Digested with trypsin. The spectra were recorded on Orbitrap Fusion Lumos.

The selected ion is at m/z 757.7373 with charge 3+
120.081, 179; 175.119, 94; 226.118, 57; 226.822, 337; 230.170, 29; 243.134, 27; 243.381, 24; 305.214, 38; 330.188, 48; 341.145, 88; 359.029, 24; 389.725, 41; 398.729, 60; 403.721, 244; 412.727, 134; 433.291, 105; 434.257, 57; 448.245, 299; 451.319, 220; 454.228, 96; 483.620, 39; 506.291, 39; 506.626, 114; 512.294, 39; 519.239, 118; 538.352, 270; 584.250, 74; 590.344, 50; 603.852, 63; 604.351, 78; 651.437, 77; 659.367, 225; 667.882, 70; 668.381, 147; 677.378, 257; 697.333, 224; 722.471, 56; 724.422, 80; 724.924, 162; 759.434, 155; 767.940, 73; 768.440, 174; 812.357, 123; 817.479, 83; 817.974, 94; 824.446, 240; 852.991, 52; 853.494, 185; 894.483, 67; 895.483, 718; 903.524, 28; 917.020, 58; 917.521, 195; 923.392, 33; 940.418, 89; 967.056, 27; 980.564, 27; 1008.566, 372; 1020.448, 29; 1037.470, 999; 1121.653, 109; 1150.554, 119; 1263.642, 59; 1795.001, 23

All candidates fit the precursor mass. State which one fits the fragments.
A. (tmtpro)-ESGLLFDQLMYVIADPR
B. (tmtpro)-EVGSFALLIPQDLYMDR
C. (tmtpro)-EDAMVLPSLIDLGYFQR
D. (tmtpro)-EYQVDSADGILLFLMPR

Select B ((tmtpro)-EVGSFALLIPQDLYMDR). The counts of b and y ions that match are 2 for A, 16 for B, 2 for C and 3 for D.

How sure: 0.99
Ion assignments: 1037.47 is y8+; 895.48 is b6+; 1008.57 is b7+; 677.38 is b4+; 824.45 is b5+; 659.37 is b4-H2O+; 697.33 is y5+; 120.08 is imm F; 812.36 is y6+; 1150.55 is y9+; 519.24 is y8++; 1121.65 is b8+; 454.23 is int. IPQD; 175.12 is y1+; 940.42 is y7+; 341.15 is int. PQD; 584.25 is y4+; 1263.64 is y10+; 434.26 is b1+; 226.12 is int. PQ; 590.34 is b3+; 305.21 is tag ion; 923.39 is y7-NH3+; 1020.45 is y8-NH3+